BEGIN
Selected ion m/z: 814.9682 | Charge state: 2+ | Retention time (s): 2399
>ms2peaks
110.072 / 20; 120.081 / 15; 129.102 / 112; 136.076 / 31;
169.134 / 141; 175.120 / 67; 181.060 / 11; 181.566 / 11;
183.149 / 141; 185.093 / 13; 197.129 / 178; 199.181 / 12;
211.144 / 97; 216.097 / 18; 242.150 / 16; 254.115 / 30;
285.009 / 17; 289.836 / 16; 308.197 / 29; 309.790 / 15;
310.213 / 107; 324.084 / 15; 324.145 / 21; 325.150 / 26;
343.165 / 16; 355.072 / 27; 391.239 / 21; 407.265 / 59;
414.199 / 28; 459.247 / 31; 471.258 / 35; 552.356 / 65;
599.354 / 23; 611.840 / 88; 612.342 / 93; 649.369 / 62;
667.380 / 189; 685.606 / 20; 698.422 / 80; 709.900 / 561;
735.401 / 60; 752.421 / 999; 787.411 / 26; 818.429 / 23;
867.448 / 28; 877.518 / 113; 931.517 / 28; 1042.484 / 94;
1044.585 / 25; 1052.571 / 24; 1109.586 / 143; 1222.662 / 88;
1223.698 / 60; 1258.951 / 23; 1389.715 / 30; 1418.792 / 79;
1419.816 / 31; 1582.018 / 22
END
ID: PIPVLGGKDPPVHFR, secure
Molecular formula: C77H121N21O18; Precursor error: +1.2 ppm; Intensity explained: 71%; Observed mass: 1627.922 Da
Marked peaks: immonium H = 110.07 | immonium F = 120.08 | internal PV-CO = 169.13 | y1 = 175.12 | a2 = 183.15 | internal PV = 197.13 | b2 = 211.14 | b3 = 308.20 | internal IPV = 310.21 | b4 = 407.27 | y3 = 459.25 | y11^2+ = 611.84 | y11^2+ 13C = 612.34 | y13^2+ = 709.90 | y6-NH3 = 735.40 | y6 = 752.42 | y7 = 867.45 | b9 = 877.52 | y9 = 1052.57 | y10 = 1109.59 | y11 = 1222.66 | y13 = 1418.79

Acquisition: Sample organism: Homo sapiens. The method of fragmentation was HCD.